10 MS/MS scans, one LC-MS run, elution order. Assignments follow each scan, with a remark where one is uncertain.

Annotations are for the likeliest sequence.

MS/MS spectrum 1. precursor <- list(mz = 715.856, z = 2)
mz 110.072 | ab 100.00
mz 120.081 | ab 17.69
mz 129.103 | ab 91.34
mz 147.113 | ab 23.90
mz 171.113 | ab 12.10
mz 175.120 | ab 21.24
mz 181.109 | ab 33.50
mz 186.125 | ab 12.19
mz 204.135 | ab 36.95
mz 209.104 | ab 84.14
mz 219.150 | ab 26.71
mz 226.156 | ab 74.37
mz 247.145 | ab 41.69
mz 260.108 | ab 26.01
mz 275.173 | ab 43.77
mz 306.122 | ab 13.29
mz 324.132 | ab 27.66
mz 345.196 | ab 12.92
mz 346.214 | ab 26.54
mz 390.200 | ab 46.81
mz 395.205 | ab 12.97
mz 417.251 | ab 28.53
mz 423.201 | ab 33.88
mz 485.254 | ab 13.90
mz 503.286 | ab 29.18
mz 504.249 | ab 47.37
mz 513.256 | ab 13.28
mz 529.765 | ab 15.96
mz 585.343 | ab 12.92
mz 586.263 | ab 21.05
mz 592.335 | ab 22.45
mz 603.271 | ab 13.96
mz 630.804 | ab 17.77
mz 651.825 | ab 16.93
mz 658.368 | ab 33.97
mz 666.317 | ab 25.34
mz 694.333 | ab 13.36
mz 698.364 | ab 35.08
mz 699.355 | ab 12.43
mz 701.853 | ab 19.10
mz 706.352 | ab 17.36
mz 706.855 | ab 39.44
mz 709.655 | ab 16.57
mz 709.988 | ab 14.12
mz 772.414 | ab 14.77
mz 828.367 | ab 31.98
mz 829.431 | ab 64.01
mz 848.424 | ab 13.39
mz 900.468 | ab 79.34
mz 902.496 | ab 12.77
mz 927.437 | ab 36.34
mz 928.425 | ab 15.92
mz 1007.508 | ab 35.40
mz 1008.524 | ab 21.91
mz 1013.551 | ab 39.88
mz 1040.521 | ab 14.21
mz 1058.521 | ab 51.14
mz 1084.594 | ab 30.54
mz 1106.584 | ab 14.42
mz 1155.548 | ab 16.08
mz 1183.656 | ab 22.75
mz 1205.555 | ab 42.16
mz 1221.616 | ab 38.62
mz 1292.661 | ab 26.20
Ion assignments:
ion	m/z
y1+	147.113
y2+	204.135
y3+	275.173
y4+	390.200
y5+	503.286
y10+	1106.584
y11+	1221.616
y12+	1292.661
b2+	209.104
b3+	324.132
b4+	423.201
b5+	586.263
b7+	828.367
b8+	927.437
b9+	1040.521
b10+	1155.548
y1-H2O+	129.103
y2-H2O+	186.125
b3-H2O+	306.122
a2+	181.109
a4+	395.205
p-H2O++	706.352
imm. H	110.072
p-H2O++ 13C	706.855
Possible sequences: {"HADVYQNVIDAGK isolated at M+1": "probable"}
Modified residues: none
Calculated mass: 1428.6997 Da
Explained intensity: 44%
Bond coverage: 11 of 12
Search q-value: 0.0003
From protein: Dolichyl-phosphate-mannose-protein mannosyltransferase family protein (DVU_1214, Q72CR9)
Protein's organism: Nitratidesulfovibrio vulgaris
Precursor neutral mass: 1429.697 Da (M+1 peak)

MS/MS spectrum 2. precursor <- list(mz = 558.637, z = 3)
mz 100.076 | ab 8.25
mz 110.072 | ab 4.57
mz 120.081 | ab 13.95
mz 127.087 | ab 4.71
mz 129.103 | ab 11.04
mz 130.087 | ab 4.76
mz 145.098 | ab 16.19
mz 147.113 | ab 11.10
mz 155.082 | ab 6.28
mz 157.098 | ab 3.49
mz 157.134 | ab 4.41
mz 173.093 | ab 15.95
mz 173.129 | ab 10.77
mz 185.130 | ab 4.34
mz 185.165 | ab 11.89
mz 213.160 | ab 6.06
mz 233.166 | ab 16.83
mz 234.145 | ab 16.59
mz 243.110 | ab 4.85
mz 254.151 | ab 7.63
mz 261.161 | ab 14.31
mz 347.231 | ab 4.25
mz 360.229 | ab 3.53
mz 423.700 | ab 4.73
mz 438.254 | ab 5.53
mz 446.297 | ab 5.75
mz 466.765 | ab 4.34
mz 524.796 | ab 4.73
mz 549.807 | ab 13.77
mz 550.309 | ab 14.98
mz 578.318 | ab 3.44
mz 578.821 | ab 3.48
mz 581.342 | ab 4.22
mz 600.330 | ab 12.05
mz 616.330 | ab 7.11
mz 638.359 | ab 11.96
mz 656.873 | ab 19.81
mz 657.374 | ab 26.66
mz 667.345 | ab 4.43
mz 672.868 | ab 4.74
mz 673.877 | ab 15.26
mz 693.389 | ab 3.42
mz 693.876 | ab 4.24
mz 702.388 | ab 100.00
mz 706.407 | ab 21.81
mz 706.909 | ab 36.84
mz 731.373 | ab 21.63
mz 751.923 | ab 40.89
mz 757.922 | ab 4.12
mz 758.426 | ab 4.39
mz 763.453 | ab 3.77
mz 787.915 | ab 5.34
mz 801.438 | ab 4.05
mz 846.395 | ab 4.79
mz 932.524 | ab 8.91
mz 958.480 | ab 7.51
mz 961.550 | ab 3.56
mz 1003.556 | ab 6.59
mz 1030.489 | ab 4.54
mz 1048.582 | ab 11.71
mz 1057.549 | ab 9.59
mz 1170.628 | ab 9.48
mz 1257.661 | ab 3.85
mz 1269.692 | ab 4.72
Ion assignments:
ion	m/z
y5+	667.345
y10++	616.330
y11++	672.868
y13++	757.922
y14++	801.438
y8-H2O+	961.550
imm. H	110.072
y13++ 13C	758.426
Possible sequences: {"ASGLLHDIAKDYTIR isolated at M+1": "favoured", "VLATTNRDLEEWVK": "outside chance"}
More than one sequence is compatible with the scan.
Precursor neutral mass: 1672.889 Da (M+1 peak)

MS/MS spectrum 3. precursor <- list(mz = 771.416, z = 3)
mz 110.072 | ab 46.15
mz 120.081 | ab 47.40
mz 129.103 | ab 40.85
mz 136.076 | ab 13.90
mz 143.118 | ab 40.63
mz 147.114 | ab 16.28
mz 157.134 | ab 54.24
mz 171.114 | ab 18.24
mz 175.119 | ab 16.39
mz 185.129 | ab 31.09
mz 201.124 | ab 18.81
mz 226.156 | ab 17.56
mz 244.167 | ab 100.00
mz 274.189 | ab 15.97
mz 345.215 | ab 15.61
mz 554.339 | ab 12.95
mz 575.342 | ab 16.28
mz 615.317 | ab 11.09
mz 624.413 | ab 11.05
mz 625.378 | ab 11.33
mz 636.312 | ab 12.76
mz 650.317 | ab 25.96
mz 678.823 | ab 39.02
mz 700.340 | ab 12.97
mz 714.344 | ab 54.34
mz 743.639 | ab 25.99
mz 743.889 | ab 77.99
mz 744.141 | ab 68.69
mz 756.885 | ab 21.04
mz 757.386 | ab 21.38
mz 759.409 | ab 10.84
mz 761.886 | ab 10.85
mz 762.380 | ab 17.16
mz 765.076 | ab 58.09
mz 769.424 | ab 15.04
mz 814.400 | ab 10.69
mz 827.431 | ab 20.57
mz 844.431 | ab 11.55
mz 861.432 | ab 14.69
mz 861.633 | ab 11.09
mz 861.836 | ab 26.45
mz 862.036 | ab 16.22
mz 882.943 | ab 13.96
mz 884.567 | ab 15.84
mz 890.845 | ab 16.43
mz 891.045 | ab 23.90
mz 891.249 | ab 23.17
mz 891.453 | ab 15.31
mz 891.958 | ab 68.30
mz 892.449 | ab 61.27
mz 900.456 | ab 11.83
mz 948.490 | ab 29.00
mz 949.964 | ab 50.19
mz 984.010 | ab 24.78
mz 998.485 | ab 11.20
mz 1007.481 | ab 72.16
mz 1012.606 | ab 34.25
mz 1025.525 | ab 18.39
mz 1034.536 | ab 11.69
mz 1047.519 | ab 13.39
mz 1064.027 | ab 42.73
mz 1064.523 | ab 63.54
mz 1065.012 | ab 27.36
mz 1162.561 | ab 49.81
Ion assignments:
ion	m/z
y1+	147.114
y2+	244.167
y3+	345.215
y10+	1012.606
y11++	575.342
b7+	769.424
b10+	1162.561
b11++	650.317
b12++	678.823
b13++	714.344
b15++	827.431
b16++	891.958
b17++	948.490
b18++	984.010
b19++	1034.536
y1-H2O+	129.103
y2-H2O+	226.156
b14-H2O++	761.886
b14-NH3++	762.380
b16-H2O++	882.943
b19-H2O++	1025.525
a2+	201.124
p-H2O+++	765.076
internal-VA-CO	143.118
internal-AI-CO	157.134
internal-VA	171.114
internal-AI	185.129
imm. H	110.072
imm. F	120.081
Possible sequences: {"EVADRVVFMDHGAILEIATPK isolated at M+1": "secure"}
Modified residues: none
Calculated mass: 2310.2042 Da
Explained intensity: 52%
Bond coverage: 11 of 20
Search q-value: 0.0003
From protein: Amino acid ABC transporter, ATP-binding protein (DVU_0968, Q72DG1)
Protein's organism: Nitratidesulfovibrio vulgaris
Precursor neutral mass: 2311.226 Da (M+1 peak)

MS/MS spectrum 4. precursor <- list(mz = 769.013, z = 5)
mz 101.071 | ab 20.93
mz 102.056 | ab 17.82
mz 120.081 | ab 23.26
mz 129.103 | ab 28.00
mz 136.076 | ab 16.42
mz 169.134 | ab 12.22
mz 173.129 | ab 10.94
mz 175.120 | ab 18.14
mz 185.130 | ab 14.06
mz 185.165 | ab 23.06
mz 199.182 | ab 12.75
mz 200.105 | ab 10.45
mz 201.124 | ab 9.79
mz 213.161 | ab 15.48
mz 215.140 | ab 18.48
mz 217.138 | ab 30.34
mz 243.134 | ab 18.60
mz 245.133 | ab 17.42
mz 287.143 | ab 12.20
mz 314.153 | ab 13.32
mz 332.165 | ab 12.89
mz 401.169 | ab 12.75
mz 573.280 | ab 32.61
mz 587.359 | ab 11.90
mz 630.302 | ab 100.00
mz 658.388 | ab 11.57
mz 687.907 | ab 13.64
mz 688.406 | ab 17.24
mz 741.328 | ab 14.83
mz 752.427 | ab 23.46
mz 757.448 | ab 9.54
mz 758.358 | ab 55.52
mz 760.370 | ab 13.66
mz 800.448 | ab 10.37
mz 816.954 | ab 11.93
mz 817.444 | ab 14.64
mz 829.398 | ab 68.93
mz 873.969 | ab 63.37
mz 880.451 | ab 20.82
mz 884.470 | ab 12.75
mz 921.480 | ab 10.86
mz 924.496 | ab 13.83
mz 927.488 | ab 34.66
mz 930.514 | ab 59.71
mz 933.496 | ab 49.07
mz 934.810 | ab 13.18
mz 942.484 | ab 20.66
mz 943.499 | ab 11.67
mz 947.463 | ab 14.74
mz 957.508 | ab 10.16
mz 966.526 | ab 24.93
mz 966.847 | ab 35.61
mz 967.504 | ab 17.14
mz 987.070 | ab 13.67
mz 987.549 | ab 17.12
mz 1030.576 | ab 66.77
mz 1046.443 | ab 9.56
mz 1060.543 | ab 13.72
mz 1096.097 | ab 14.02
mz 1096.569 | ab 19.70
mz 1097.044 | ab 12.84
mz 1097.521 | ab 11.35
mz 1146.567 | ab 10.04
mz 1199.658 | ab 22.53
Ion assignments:
ion	m/z
y1+	175.120
y4+	573.280
y4++	287.143
y5+	630.302
y6+	758.358
y7+	829.398
y8+	942.484
b2+	243.134
b23++	1199.658
b27+++	933.496
b28+++	966.526
y6-NH3+	741.328
a1+	102.056
a2+	215.140
internal-PSSE	401.169
imm. Q	101.071
imm. F	120.081
imm. Y	136.076
Possible sequences: {"ELMTAINAKIPALGYKGGLHTFAPSSEVIAQGPWDR isolated at M+2": "probable"}
Modified residues: none
Calculated mass: 3837.9876 Da
Explained intensity: 39%
Bond coverage: 9 of 35
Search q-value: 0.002
From protein: OmpA family protein (DVU_1422, Q72C62)
Protein's organism: Nitratidesulfovibrio vulgaris
Precursor neutral mass: 3840.029 Da (M+2 peak)

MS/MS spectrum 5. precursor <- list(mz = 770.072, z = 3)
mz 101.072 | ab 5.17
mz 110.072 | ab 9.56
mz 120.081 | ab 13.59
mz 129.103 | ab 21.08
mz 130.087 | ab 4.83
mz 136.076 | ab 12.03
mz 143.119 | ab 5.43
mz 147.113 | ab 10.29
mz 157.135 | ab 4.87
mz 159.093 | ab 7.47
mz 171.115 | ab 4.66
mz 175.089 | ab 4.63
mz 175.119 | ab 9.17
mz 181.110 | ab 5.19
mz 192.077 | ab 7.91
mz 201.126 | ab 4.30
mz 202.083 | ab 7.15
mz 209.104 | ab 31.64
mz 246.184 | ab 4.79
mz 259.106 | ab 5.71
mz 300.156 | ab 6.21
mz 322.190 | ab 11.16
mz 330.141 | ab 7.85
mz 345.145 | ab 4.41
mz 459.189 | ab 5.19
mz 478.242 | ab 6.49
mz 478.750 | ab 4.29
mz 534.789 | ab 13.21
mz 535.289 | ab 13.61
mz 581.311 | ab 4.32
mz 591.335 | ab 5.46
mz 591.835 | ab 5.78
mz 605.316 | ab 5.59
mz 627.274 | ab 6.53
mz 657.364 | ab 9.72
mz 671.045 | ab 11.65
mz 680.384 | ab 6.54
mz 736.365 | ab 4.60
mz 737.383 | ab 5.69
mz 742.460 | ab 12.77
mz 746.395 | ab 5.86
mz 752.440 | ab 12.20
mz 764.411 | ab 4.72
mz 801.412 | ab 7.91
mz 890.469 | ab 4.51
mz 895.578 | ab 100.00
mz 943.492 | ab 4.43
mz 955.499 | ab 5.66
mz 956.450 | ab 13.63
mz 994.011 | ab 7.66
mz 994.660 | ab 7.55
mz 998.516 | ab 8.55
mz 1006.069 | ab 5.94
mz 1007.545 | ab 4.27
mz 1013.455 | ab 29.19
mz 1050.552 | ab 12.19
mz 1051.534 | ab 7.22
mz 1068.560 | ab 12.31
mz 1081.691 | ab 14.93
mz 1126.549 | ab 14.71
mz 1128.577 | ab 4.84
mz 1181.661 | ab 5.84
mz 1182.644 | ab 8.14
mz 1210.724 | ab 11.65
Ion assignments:
ion	m/z
y1+	175.119
y5+	605.316
y6+	736.365
y8+	956.450
y9+	1013.455
y10+	1126.549
b7+	801.412
b9+	955.499
b9++	478.242
b10+	1068.560
b10++	534.789
b11+	1181.661
b11++	591.335
b10-H2O+	1050.552
b10-NH3+	1051.534
imm. H	110.072
imm. F	120.081
imm. Y	136.076
b10++ 13C	535.289
b11++ 13C	591.835
Possible sequences: {"KFHGYPAPGLIIGGYMVEMAR isolated at M+1": "probable"}
Modified residues: none
Calculated mass: 2306.1704 Da
Explained intensity: 32%
Bond coverage: 9 of 20
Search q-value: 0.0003
From protein: Tungsten formylmethanofuran dehydrogenase family protein/molybdopterin binding protein (DVU_0175, Q72FN8)
Protein's organism: Nitratidesulfovibrio vulgaris
Precursor neutral mass: 2307.194 Da (M+1 peak)

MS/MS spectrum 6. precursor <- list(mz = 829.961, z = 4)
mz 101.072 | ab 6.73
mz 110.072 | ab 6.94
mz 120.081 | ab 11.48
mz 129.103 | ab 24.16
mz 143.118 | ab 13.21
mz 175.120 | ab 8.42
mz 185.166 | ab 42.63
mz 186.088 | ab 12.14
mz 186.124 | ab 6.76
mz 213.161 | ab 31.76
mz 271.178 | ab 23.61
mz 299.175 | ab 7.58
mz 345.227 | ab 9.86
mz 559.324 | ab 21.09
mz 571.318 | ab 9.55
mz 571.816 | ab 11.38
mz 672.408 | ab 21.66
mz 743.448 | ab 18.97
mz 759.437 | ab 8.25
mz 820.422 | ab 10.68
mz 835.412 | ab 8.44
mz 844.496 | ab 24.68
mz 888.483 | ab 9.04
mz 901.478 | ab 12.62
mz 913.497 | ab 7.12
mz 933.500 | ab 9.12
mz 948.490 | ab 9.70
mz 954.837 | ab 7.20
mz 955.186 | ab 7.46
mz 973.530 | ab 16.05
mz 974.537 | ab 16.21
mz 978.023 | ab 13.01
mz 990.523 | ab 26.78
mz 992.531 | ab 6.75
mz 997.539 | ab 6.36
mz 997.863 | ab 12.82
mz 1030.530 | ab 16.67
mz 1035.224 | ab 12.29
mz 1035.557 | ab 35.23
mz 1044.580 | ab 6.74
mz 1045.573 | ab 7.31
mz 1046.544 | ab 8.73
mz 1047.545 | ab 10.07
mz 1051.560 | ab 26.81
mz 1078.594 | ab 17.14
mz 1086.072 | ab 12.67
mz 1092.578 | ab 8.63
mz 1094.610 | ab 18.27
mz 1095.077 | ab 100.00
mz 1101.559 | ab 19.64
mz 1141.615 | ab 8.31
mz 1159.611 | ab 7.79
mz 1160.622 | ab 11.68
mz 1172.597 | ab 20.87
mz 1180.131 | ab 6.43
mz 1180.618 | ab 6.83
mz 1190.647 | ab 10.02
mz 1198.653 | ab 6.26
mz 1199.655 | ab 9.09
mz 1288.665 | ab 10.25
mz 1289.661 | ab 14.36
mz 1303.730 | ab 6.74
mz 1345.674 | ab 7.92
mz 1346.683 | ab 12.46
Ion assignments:
ion	m/z
y7+	820.422
y8+	933.500
y11+	1190.647
y12+	1303.730
y18++	973.530
y20++	1078.594
y27+++	997.539
y28+++	1035.224
b2+	213.161
b9+	1047.545
b10+	1160.622
y1-H2O+	129.103
b9-NH3+	1030.530
b10-H2O++	571.816
a2+	185.166
imm. H	110.072
y28+++ 13C	1035.557
Possible sequences: {"VLIENNINHLPIVDENGKLSGIITSWDIAK isolated at M+1": "probable"}
Modified residues: none
Calculated mass: 3314.7874 Da
Explained intensity: 30%
Bond coverage: 9 of 29
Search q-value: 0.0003
From protein: CBS domain-containing protein (MMP1359, Q6LXJ1)
Protein's organism: Methanococcus maripaludis
Precursor neutral mass: 3315.815 Da (M+1 peak)

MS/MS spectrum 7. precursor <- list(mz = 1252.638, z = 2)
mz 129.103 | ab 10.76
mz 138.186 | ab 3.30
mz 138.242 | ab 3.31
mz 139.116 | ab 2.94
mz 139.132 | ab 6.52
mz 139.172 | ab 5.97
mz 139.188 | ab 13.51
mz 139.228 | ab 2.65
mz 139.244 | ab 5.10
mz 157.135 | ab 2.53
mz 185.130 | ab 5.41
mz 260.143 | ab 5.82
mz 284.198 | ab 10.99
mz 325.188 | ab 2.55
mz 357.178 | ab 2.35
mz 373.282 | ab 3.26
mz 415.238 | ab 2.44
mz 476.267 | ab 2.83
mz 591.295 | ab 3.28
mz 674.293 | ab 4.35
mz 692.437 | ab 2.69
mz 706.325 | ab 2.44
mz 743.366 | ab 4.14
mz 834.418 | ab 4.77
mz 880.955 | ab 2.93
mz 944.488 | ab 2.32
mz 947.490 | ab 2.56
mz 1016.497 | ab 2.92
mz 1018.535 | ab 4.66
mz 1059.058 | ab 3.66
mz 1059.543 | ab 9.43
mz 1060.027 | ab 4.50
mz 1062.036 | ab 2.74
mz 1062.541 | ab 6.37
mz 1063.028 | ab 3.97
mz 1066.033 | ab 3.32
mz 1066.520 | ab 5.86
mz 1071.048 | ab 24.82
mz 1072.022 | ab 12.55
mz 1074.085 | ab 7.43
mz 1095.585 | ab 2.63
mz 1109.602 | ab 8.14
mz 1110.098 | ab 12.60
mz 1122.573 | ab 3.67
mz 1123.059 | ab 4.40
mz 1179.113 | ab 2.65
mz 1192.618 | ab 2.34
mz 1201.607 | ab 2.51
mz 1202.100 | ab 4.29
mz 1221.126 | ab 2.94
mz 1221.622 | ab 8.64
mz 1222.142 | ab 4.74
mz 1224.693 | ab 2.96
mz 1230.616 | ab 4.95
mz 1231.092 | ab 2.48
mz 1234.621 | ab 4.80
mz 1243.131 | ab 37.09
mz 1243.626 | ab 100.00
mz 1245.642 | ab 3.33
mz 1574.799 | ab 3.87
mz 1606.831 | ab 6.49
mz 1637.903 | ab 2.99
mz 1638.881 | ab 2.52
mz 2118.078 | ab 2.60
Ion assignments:
ion	m/z
y8+	743.366
y15+	1574.799
b5+	674.293
b15++	880.955
b19++	1071.048
b22++	1192.618
y22-H2O++	1179.113
b19-H2O++	1062.036
b19-NH3++	1062.541
p-H2O++	1243.131
p-NH3++	1243.626
internal-AL-CO	157.135
internal-AL	185.130
Possible sequences: {"QREMEALAAYLAAWRPAPDAATT isolated at M+1": "outside chance"}
Precursor neutral mass: 2503.261 Da (M+1 peak)

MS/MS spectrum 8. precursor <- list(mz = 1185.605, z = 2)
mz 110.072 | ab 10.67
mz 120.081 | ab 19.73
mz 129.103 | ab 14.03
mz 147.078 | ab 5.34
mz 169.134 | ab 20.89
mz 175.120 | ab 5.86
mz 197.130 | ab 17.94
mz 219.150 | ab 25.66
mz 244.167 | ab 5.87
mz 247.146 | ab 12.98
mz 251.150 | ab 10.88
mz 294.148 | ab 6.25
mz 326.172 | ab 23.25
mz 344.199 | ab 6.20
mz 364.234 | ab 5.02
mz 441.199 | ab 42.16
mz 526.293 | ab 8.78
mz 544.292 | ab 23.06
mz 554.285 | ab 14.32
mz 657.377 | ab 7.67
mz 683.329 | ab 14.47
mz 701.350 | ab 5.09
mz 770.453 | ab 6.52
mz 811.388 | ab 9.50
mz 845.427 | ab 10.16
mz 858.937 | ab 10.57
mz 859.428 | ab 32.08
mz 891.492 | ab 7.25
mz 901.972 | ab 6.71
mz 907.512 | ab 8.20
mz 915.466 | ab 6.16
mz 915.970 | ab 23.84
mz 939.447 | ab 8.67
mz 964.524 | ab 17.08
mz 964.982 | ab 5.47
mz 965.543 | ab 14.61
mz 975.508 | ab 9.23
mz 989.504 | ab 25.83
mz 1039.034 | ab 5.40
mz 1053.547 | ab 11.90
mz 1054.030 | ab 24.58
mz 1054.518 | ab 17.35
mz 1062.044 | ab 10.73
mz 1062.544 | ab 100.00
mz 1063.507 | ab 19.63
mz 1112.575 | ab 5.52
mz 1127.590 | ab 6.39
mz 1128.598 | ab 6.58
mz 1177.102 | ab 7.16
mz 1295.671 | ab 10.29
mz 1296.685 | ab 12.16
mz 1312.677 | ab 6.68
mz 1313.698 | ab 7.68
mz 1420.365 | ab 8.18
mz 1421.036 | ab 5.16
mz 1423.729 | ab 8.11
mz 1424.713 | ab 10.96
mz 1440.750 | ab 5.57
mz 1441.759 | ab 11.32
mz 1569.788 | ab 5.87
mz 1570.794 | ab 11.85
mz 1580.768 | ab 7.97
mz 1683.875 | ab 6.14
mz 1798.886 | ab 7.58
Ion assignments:
ion	m/z
y1+	147.078
y2+	294.148
y4+	544.292
y5+	657.377
y6+	770.453
y7+	907.512
y8+	964.524
y9+	1127.590
y11+	1312.677
y12+	1441.759
y13+	1570.794
y14+	1683.875
y15+	1798.886
y18++	1062.544
b2+	247.146
b3+	344.199
b18++	1039.034
b19++	1112.575
y11-NH3+	1295.671
y12-NH3+	1424.713
y18-H2O++	1053.547
y18-NH3++	1054.030
a2+	219.150
p-NH3++	1177.102
internal-VP-CO	169.134
internal-VP	197.130
internal-HL	251.150
internal-PVE	326.172
internal-HLL	364.234
internal-PVED	441.199
internal-PVEDL	554.285
internal-PVEDLE	683.329
imm. H	110.072
imm. F	120.081
y9+ 13C	1128.598
y11-NH3+ 13C	1296.685
Possible sequences: {"FVPVEDLEQ(+0.98)QGYGHLLHLFQ": "uncertain"}
Precursor neutral mass: 2369.195 Da

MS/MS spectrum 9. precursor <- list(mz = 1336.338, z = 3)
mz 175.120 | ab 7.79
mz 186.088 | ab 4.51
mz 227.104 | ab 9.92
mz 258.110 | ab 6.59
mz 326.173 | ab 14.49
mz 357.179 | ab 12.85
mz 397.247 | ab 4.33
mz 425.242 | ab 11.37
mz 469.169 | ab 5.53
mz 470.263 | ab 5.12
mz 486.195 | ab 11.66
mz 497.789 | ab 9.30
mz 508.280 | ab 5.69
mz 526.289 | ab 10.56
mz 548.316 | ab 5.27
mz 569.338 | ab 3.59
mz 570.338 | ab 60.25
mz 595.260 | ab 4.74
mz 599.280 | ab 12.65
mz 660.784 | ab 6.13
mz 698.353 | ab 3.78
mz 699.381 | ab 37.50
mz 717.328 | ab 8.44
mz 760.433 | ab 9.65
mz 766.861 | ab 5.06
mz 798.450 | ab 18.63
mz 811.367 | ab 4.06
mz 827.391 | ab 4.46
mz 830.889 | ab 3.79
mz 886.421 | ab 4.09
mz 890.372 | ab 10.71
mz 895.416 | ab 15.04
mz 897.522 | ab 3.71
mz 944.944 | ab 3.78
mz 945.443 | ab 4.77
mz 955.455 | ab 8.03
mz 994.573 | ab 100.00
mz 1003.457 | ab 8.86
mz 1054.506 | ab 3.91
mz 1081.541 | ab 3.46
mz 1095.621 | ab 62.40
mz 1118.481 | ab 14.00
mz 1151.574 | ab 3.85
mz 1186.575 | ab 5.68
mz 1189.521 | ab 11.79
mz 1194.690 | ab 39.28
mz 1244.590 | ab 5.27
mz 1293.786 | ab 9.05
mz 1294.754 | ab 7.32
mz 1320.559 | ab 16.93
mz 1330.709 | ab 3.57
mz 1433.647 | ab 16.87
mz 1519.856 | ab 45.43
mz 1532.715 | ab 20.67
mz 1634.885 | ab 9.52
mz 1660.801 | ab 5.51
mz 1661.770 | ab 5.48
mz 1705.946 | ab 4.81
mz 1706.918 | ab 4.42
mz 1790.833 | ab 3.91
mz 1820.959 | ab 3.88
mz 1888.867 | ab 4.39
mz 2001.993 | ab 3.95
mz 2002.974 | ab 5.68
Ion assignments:
ion	m/z
y1+	175.120
y5+	570.338
y6+	699.381
y7+	798.450
y8+	897.522
y9+	994.573
y9++	497.789
y10+	1095.621
y10++	548.316
y11+	1194.690
y14+	1519.856
y14++	760.433
y15+	1634.885
y17+	1820.959
b8+	890.372
b9+	1003.457
b10+	1118.481
b11+	1189.521
b11++	595.260
b12+	1320.559
b12++	660.784
b13+	1433.647
b13++	717.328
b14+	1532.715
b14++	766.861
b15++	830.889
b16++	895.416
b17++	944.944
internal-GQ	186.088
internal-PE	227.104
internal-QE	258.110
internal-PEV	326.173
internal-VQE	357.179
internal-VVTP	397.247
internal-PEVV	425.242
internal-LVQE	470.263
internal-PEVVT	526.289
b17++ 13C	945.443
Possible sequences: {"MVDDRTGDIDAMLVQEVLGQN(+0.98)ADPEVVTPVVEPANIR": "uncertain", "MVDDRTGDIDAMLVQEVLGQNADPEVVTPVVEPANIR isolated at M+1": "outside chance"}
Deamidation and a 13C precursor both add about 1 Da.
From protein: DRTGG domain-containing protein (DVU_3031, Q726S5)
Protein's organism: Nitratidesulfovibrio vulgaris
Precursor neutral mass: 4005.992 Da

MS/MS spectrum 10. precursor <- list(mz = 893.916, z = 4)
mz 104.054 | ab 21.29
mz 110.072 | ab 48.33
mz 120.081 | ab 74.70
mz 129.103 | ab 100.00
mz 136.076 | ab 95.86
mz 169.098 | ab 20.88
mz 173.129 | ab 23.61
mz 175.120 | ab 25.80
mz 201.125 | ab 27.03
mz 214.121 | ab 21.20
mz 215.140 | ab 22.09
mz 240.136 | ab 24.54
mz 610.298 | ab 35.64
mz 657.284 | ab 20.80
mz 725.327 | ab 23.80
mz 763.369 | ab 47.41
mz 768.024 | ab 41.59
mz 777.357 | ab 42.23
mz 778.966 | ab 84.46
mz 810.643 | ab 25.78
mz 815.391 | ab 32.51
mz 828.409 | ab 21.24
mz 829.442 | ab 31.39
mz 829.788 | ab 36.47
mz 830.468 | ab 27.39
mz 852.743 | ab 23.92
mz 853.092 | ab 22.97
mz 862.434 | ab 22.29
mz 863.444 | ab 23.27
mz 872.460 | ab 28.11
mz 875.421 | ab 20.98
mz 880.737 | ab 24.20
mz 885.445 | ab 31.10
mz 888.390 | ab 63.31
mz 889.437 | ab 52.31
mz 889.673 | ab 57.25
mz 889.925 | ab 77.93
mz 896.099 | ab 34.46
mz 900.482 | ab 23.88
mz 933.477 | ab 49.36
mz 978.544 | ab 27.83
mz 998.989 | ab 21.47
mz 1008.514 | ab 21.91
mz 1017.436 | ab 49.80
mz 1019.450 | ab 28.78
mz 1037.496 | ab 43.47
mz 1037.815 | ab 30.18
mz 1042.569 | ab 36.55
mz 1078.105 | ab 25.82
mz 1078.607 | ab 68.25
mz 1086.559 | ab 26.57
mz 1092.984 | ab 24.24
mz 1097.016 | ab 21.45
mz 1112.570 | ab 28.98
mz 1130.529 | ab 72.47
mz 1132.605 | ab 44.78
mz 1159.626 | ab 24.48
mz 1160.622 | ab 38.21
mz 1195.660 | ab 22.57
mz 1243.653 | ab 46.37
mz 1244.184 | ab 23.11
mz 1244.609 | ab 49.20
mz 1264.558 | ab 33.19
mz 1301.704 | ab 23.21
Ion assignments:
ion	m/z
y1+	175.120
y5+	610.298
y6+	725.327
y7+	888.390
y8+	1017.436
y9+	1130.529
y17++	1019.450
y18++	1092.984
y22+++	880.737
b7+	763.369
b8+	862.434
b9+	933.477
b11+	1160.622
b20++	1097.016
b21+++	777.357
b23+++	852.743
a11+	1132.605
p-NH3++++	889.673
imm. H	110.072
imm. F	120.081
imm. Y	136.076
b8+ 13C	863.444
p-NH3++++ 13C	889.925
Possible sequences: {"YGDKAEVVAINDLFDAATNFHLLEYDTNYGR, carrying a calcium ion in place of two protons (+37.947 Da) at an undetermined site": "uncertain"}
Precursor neutral mass: 3571.635 Da

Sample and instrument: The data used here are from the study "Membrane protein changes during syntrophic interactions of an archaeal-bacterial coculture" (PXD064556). Species listed for the study: Nitratidesulfovibrio vulgaris str. Hildenborough and Methanococcus maripaludis S2. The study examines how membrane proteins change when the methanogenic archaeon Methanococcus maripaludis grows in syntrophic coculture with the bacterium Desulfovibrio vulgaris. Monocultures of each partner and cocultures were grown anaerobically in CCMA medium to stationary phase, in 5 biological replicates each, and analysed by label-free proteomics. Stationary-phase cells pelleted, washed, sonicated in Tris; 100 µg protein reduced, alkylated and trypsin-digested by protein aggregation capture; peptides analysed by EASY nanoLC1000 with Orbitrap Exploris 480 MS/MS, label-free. Recorded for this sample: material: whole cells; medium: CCMA medium, anaerobic, 37 °C; time: stationary phase. Cleaved with trypsin. Run on Orbitrap Exploris 480, fragmented with HCD.